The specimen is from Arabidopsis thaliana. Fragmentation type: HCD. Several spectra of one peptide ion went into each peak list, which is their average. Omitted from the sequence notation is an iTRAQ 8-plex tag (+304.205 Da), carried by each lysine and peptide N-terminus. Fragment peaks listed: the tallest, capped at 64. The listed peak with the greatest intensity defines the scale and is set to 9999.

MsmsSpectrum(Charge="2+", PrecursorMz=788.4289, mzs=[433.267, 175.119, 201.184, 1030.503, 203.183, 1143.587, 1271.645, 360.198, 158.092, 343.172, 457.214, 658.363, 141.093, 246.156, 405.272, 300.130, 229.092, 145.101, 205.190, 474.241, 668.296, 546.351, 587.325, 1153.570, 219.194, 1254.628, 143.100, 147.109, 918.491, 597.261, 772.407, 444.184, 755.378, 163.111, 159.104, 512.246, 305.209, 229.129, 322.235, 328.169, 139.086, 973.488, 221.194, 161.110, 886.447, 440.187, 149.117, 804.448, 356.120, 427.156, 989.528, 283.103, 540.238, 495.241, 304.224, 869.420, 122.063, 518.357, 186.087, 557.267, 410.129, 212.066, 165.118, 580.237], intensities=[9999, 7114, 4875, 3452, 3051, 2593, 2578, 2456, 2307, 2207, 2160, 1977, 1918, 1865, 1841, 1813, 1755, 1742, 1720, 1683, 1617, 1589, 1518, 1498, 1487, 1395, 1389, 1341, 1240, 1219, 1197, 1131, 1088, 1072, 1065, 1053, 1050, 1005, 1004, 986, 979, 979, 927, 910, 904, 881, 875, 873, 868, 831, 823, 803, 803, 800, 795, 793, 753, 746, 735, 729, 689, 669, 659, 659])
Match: QLGSNNALNNAR
Probability correct: 0.99
Mods: only the fixed ones; Molecular formula: C57[13C]7H110N23[15N]O22; Intensity explained: 56%
Fragment ions:
- 158.092: y1-NH3+
- 175.119: y1+
- 186.087: int NA
- 229.092: int NN
- 229.129: y2-NH3+
- 246.156: y2+
- 300.130: int NNA
- 305.209: tag ion
- 343.172: y3-NH3+
- 360.198: y3+
- 405.272: a1+
- 433.267: b1+
- 457.214: y4-NH3+
- 474.241: y4+
- 518.357: a2+
- 546.351: b2+
- 587.325: y5+
- 658.363: y6+
- 755.378: y7-NH3+
- 772.407: y7+
- 804.448: b5+
- 869.420: y8-NH3+
- 886.447: y8+
- 918.491: b6+
- 973.488: y9+
- 989.528: b7+
- 1030.503: y10+
- 1143.587: y11+